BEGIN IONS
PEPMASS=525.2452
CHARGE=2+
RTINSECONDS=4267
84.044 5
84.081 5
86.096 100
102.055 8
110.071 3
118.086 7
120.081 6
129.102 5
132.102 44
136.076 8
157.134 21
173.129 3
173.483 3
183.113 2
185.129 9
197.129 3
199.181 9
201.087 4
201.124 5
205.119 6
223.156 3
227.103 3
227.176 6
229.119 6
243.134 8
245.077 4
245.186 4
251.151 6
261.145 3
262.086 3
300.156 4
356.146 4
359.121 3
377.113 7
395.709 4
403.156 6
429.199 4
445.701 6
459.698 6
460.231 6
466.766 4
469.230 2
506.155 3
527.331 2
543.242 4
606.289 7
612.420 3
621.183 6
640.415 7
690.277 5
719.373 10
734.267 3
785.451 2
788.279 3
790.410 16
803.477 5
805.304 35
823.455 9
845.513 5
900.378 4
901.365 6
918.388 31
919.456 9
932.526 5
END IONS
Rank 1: ALDENM[Oxidation]DLL [98%]
Modified residues: oxidation on M6 | Formula: C43H72N10O18S | Precursor mass error: +1.1 ppm | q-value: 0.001 | Protein: Eukaryotic translation initiation factor 3 subunit K (EIF3K, Q9UBQ5) | Protein positions: 120-128 | Taxon: Homo sapiens | Observed mass: 1048.476 Da
Assignments: 84.044 imm E-H2O, 86.096 imm L/I, 102.055 imm E, 132.102 y1, 157.134 a2, 185.129 b2, 201.124 internal-LD-CO, 227.176 y2-H2O, 229.119 internal-LD, 245.077 internal-DE, 245.186 y2, 262.086 internal-NM[Oxidation], 300.156 b3, 359.121 internal-DEN, 377.113 internal-NM[Oxidation]D, 429.199 b4, 506.155 internal-DENM[Oxidation], 543.242 b5, 690.277 b6, 788.279 b7-NH3, 805.304 b7, 900.378 b8-H2O, 901.365 b8-NH3, 918.388 b8
Probable co-eluting peptide: HLPEELAEL, 2+, precursor 525.78. Ions: 251.151 b2, 261.145 y2, 606.289 b5, 719.373 b6, 790.410 b7, 919.456 b8

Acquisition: Taxon: Homo sapiens. Sample details: run type: fraction series; strain: SK-N-MC expressing HLA-A*02:01; material: cells; health: Ewing sarcoma; treatment: interferon gamma; dose: 100 IU/mL; time: 24 h; extract: HLA class I peptides (bb7.2 immunoprecipitation); fraction: 4. The peptides were measured without protease digestion. Data were collected with HCD fragmentation on Orbitrap Fusion.